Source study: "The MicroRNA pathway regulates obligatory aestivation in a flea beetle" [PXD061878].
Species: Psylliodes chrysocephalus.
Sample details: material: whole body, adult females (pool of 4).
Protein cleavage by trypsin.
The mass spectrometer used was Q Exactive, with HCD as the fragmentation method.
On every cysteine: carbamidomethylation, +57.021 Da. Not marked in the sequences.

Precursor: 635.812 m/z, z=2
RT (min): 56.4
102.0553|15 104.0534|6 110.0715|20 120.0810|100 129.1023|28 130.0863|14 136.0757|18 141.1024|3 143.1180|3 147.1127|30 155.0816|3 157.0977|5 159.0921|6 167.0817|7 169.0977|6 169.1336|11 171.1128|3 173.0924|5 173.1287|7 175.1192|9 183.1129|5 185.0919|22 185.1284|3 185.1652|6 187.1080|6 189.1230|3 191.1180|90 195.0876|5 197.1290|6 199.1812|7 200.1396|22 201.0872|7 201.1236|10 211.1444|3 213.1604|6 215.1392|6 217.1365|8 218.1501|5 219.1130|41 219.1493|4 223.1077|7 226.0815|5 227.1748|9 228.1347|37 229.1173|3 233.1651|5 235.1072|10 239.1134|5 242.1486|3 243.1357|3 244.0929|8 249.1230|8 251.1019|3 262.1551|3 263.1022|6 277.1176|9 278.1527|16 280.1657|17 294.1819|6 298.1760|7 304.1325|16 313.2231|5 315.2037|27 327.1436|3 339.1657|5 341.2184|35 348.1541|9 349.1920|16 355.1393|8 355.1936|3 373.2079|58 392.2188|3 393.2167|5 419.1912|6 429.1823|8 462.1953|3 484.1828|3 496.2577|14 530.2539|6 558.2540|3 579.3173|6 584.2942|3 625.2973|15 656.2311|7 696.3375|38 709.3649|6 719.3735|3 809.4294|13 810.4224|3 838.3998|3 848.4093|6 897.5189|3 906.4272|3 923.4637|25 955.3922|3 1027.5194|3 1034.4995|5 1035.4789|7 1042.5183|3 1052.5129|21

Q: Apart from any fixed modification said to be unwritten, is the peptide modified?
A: No modification to report.

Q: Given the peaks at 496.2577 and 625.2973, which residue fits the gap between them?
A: The separation is 129.0396, consistent with glutamate (E) at residue mass 129.0426.

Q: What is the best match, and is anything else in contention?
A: AFENLAEFAMK
Confidence: near certain, 99%

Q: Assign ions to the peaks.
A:
102.0553  immonium E
104.0534  immonium M
120.0810  immonium F
129.1023  y1-18
130.0863  y1-17
147.1127  y1
173.0924  internal-AE-28
185.1284  internal-LA
191.1180  a2
200.1396  internal-NL-28
201.0872  internal-AE
219.1130  b2
226.0815  internal-EN-18
228.1347  internal-NL
244.0929  internal-EN
249.1230  internal-FE-28
277.1176  internal-FE
278.1527  y2
348.1541  b3
349.1920  y3
419.1912  internal-AEFA
462.1953  b4
496.2577  y4
558.2540  b5-17
625.2973  y5
696.3375  y6
809.4294  y7
906.4272  y8-17
923.4637  y8
1034.4995  y9-18
1035.4789  y9-17
1052.5129  y9

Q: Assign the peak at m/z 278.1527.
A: m/z 278.1527 corresponds to y2, i.e. the last 2 residues (MK), charge 1+.

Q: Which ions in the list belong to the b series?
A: b2, b3 and b4.

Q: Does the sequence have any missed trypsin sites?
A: None.

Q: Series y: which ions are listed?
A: y1, y2, y3, y4, y5, y6, y7, y8 and y9.